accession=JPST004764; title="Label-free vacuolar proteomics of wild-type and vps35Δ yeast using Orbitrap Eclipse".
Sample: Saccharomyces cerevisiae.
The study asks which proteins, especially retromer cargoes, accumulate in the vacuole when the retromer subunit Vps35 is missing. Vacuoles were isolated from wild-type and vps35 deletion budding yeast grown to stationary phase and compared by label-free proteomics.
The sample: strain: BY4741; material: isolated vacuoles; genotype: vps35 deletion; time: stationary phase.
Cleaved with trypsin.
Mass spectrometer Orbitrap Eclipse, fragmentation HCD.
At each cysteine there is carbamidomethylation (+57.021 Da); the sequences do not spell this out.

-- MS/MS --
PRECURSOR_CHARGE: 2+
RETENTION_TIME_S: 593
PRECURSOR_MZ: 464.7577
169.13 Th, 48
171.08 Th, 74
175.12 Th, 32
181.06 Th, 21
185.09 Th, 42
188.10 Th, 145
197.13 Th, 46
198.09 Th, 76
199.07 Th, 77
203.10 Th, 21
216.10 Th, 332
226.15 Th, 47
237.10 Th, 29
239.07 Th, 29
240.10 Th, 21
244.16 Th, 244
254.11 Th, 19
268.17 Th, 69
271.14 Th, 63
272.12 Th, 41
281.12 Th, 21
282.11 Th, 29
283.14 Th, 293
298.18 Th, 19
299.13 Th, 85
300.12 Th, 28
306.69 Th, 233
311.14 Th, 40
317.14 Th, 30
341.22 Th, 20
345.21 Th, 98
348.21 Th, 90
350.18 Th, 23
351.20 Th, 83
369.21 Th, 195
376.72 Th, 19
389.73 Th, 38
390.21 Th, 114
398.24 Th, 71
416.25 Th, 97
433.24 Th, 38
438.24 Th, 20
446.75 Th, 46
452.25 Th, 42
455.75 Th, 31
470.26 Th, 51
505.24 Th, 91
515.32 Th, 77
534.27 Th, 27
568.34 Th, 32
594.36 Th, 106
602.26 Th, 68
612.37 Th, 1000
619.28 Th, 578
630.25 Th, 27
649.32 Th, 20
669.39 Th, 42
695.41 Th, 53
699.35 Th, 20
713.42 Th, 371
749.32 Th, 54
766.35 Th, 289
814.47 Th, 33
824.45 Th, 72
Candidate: NTTPVATPK (prob. 0.99)
Theoretical neutral mass: 927.5025 Da; Explained intensity: 60%; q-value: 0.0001; From protein: Casein kinase I homolog 3 (YCK3, P39962); Protein positions: 378-386; Species: Saccharomyces cerevisiae; Neutral mass: 927.501 Da; Order taken from the database: P8-K9
Assignments: {"y2 +PK": 244.16, "y3 +T": 345.21, "y4 +A": 416.25, "y5 +V": 515.32, "y6 +P": 612.37, "y6^2": 306.69, "y7 +T": 713.42, "y8 +T": 814.47, "b2 +NT": 216.10, "b3 +T": 317.14, "y2-H2O": 226.15, "y4-H2O": 398.24, "y6-H2O": 594.36, "y6-NH3^2": 298.18, "y7-H2O": 695.41, "y7-H2O^2": 348.21, "b2-H2O": 198.09, "b2-NH3": 199.07, "b3-H2O": 299.13, "b3-NH3": 300.12, "a2": 188.10, "precursor-H2O^2": 455.75, "internal PV-CO": 169.13, "internal TT-H2O": 185.09, "internal PV": 197.13, "internal TT": 203.10, "internal PVA": 268.17, "internal TPVA": 369.21}